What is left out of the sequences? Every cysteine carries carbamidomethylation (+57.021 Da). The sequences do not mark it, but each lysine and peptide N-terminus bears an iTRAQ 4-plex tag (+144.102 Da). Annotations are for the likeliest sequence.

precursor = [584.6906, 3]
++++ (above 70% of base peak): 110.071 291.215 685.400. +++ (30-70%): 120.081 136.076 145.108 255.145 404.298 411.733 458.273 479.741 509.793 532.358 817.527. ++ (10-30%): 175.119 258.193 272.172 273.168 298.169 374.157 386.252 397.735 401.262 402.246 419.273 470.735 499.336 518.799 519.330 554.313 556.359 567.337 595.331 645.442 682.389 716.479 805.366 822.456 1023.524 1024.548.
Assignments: 110.071 is immonium H, 145.108 is cleaved tag, 273.168 is b1, 291.215 is y1, 386.252 is b2, 401.262 is y2-H2O, 402.246 is y2-NH3, 411.733 is b6++, 419.273 is y2, 499.336 is b3, 509.793 is b8-H2O++, 518.799 is b8++, 532.358 is y3, 554.313 is b9++, 556.359 is b4, 645.442 is y4, 685.400 is b5, 716.479 is y5, 817.527 is y6, 822.456 is b6
Shortlist: {"QLLGEHLTAILQK": 0.99}
Modified residues: only the fixed ones | Monoisotopic mass: 1751.0549 Da | Explained intensity: 59% | Backbone bonds with an ion: 12 of 12 | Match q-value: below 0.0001 | Measured neutral mass: 1751.050 Da

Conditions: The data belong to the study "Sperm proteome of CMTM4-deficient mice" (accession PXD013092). Sample: Mus musculus. Conditions of this sample: material: sperm; itraq mix: Cmtm4 knockout and wild type. Proteolytic enzyme: trypsin. Data were collected on Q Exactive.